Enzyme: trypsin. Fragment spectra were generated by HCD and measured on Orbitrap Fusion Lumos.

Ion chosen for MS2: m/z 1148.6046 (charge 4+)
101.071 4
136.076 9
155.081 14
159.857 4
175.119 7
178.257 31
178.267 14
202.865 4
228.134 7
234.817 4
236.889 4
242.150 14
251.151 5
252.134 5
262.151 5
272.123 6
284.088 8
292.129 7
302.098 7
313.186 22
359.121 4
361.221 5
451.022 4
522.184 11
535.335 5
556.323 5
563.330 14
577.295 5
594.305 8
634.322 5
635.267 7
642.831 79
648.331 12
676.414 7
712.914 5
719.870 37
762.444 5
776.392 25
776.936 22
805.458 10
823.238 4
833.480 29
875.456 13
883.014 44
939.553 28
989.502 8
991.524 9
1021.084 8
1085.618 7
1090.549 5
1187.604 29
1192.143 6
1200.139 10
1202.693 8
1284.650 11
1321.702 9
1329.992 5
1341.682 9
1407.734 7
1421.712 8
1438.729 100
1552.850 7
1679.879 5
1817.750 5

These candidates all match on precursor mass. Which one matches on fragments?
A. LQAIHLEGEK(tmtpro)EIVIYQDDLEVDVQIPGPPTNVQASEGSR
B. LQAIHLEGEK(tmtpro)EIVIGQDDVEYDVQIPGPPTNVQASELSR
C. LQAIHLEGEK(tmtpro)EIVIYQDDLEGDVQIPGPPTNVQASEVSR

(C)
Count the b and y ions that match: 15 for A, 13 for B and 30 for C.

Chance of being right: 99%
Fragment matches: 1438.73 [y_14], 642.83 [y_12^2], 883.01 [b_13^2], 719.87 [y_14^2], 1187.60 [y_11], 833.48 [b_12^2], 939.55 [b_14^2], 776.39 [y_7], 313.19 [b_3], 776.94 [b_11^2], 155.08 [int. PG], 242.15 [b_2], 563.33 [b_5], 875.46 [y_8], 648.33 [y_6], 1284.65 [y_12], 522.18 [int. YQDD], 1200.14 [b_18^2], 805.46 [b_7], 991.52 [b_9], 136.08 [Y immonium], 1341.68 [y_13], 284.09 [int. EGD-18], 1021.08 [b_15^2], 1421.71 [y_14-17], 594.31 [y_11^2], 989.50 [y_9], 292.13 [int. YQ], 676.41 [b_6], 1552.85 [b_11], 302.10 [int. EGD], 228.13 [int. VQ], 175.12 [y_1], 272.12 [int. GDV], 634.32 [y_12-17^2], 262.15 [y_2], 1090.55 [y_10], 251.15 [int. IH], 577.30 [y_5], 361.22 [y_3], 535.34 [a_5], 1679.88 [y_16], 252.13 [int. PGP], 359.12 [int. QDD], 101.07 [Q immonium]